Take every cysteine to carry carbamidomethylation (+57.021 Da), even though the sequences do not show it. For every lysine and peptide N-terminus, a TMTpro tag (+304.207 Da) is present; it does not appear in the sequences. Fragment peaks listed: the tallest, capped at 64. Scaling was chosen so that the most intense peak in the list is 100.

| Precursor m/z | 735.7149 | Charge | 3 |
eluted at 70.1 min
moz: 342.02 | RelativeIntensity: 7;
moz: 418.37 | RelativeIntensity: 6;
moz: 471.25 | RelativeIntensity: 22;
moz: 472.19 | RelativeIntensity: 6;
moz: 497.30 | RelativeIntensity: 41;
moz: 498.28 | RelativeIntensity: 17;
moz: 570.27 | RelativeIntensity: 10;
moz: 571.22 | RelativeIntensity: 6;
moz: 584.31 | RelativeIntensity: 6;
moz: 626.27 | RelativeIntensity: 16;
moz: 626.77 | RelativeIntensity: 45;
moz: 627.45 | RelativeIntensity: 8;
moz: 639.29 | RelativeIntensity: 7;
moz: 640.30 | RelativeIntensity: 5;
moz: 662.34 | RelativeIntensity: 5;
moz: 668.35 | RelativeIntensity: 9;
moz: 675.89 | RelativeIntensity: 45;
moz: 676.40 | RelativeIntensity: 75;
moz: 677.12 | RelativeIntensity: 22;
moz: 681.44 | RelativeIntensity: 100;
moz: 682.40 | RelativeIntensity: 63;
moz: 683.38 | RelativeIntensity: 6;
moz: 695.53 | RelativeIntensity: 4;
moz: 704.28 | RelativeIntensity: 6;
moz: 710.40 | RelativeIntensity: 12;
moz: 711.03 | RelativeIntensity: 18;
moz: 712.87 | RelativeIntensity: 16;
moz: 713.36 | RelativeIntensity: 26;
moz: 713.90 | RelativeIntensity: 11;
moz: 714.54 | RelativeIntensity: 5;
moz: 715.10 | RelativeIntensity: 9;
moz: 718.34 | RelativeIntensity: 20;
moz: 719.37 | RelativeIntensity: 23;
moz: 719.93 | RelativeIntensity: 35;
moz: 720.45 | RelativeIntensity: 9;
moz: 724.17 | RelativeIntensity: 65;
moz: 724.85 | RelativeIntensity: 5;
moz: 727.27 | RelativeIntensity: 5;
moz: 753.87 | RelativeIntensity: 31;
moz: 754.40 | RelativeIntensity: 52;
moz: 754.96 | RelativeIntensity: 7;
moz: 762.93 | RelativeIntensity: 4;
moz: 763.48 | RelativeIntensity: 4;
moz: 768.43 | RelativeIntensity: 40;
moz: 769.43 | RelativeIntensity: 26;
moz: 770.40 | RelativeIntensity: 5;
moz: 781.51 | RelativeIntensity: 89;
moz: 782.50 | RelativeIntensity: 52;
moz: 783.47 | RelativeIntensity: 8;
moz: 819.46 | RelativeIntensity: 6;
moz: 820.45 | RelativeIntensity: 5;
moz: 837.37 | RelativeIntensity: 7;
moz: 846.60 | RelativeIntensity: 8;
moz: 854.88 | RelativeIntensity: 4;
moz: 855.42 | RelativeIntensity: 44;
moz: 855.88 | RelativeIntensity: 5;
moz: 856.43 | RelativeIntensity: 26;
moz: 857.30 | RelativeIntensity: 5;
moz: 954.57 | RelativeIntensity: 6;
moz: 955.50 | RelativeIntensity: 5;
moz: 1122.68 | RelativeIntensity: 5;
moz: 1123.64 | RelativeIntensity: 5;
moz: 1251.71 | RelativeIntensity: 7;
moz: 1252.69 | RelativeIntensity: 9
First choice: ISYIPDEEVSSPSPPQR (0.99)
Mods: only the fixed ones | Precursor error: -2.6 ppm | Explained intensity: 48% | Backbone bonds with an ion: 10 of 16 | Precursor neutral mass: 2204.123 Da | Order not fixed by the main ion series: S2-Y3, P5-E7, P14-R17
What each peak is:
b1: 418.37
y4: 497.30
y4 iso1: 498.28
y5: 584.31
b8 2+: 626.77
b3: 668.35
b9 2+: 675.89
y6: 681.44
b10-H2O 2+: 710.40
y13 2+: 712.87
b10 2+: 719.37
b11-H2O 2+: 753.87
b11 2+: 762.93
b4-H2O: 763.48
y7: 768.43
b4: 781.51
b4 iso1: 782.50
b13 2+: 854.88
y8: 855.42
y9: 954.57
b7: 1122.68
b8: 1251.71

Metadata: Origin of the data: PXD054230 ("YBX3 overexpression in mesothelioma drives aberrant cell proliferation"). Organism: Homo sapiens. Experimental condition: material: cultured cells; extract: OOPS interface (RNA-bound proteins); mixed conditions: mesothelioma patient-derived cell lines 7T, 8T, 13T and healthy primary control cells. The peptides come from proteins digested with trypsin. Instrument used: Orbitrap Fusion Lumos. Fragmentation used: CID. Fragments were measured at unit resolution, so match them within 0.5 m/z.